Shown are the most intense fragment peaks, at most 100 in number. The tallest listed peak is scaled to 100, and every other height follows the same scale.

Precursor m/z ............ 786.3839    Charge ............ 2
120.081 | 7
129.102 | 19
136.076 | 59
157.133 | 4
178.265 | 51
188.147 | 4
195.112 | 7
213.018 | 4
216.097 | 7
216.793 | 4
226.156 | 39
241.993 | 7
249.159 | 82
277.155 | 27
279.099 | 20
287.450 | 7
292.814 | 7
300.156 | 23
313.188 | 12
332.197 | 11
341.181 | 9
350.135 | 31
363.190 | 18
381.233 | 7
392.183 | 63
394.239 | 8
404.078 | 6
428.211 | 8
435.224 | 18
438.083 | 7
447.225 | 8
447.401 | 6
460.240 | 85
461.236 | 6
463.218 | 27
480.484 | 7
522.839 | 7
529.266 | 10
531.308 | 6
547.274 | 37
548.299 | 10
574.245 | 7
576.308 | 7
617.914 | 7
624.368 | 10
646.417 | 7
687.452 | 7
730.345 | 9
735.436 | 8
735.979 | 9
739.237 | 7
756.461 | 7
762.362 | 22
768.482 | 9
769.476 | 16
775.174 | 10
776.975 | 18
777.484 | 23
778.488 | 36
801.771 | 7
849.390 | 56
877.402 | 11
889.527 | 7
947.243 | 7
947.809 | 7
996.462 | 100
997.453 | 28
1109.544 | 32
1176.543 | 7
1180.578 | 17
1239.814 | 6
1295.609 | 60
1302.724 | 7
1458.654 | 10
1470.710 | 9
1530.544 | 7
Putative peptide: LYDALFSSQSPKDT
Chance of being right: 99%
Molecular formula: C70H106N16O25; Monoisotopic mass: 1570.7515 Da; Bond coverage: 10 of 13; Neutral mass: 1570.753 Da
Peak assignments: F immonium (120.08) | Y immonium (136.08) | int. SQ (216.10) | int. PK (226.16) | a2 (249.16) | b2 (277.16) | int. YD (279.10) | int. DAL (300.16) | int. SPK (313.19) | int. ALF (332.20) | int. PKD (341.18) | int. YDA (350.14) | y3 (363.19) | b3 (392.18) | int. SPKD (428.21) | a4 (435.22) | int. DALF (447.23) | y4 (460.24) | b4 (463.22) | y5-H2O (529.27) | y5 (547.27) | b5 (576.31) | y7 (762.36) | y8 (849.39) | y9 (996.46) | y10 (1109.54) | y11 (1180.58) | y12 (1295.61) | y13 (1458.65)

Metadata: The sample material stems from Homo sapiens. Sample details: clinical group: acute myeloid leukemia; extract: HLA-bound peptides (immunoprecipitation). Enzyme field: none; sample not digested. Method used for fragmentation: HCD.